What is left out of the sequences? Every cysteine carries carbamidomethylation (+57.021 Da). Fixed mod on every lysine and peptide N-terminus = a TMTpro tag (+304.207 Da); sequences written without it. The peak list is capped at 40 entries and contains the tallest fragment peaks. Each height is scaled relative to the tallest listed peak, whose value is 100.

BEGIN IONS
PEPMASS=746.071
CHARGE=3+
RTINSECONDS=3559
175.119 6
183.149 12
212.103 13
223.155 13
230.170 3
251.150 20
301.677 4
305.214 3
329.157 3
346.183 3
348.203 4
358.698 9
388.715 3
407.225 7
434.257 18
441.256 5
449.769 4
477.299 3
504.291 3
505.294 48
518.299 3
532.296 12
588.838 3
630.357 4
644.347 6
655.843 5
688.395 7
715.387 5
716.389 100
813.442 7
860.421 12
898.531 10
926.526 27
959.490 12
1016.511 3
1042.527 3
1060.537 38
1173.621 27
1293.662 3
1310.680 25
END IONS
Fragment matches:
ion	m/z
y1 +R	175.119
y3 +NG	346.183
y6 +GLQ	644.347
y8 +DT	860.421
y9 +V	959.490
y10 +T	1060.537
y11 +L	1173.621
y12 +H	1310.680
y12^2	655.843
b1 +E	434.257
b2 +A	505.294
b4 +PN	716.389
b5 +P	813.442
b6 +I	926.526
b7^2 +H	532.296
b8^2 +L	588.838
y3-17	329.157
y10-18	1042.527
y12-17	1293.662
b9-18^2	630.357
a2	477.299
a4	688.395
a6	898.531
internal PN	212.103
internal IH-28	223.155
internal IH	251.150
internal PIH	348.203
whole tag	305.214
Peptide: EAPNPIHLTVDTGLQNGR
Est. probability: 0.99
Calculated monoisotopic mass: 2235.1932 Da
Cleavages seen: 12 of 17
Measured neutral mass: 2235.191 Da
Order not fixed by the main ion series: P3-N4, D11-T12, G13-Q15, N16-G17

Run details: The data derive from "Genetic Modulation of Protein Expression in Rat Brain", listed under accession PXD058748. Sample species: Rattus norvegicus. Sample details: material: whole brain. The sample was digested using trypsin. Setup: Orbitrap Fusion, HCD.